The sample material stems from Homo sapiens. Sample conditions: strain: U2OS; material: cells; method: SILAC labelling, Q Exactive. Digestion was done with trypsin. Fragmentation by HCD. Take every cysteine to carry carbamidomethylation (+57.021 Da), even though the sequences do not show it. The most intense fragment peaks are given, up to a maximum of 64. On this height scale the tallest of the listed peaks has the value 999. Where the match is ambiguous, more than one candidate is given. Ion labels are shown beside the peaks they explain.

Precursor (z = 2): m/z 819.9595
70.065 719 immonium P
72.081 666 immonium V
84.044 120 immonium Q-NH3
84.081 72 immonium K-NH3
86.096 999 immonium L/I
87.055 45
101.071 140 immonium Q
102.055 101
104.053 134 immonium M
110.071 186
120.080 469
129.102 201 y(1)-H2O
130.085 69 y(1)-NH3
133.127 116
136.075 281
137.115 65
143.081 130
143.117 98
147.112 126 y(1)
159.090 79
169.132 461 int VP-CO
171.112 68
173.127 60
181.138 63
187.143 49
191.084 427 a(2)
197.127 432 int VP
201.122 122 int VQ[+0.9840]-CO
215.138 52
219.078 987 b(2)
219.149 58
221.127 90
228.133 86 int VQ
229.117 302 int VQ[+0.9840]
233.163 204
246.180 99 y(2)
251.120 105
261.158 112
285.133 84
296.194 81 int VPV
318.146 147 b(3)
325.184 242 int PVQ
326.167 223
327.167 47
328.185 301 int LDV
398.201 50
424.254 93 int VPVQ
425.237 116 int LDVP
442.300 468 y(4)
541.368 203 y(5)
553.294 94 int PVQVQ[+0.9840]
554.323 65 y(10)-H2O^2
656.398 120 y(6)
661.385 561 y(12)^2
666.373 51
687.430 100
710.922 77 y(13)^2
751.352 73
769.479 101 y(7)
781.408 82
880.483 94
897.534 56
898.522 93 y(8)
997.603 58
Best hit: SMVPVQVQ[+0.9840]LDVPVVK
P(correct): 0.80
Competing matches: SMVPVQ[+0.9840]VQLDVPVVK (prob. 0.15)
Too few site-determining ions to place the modification firmly.
Observed mass: 1637.904 Da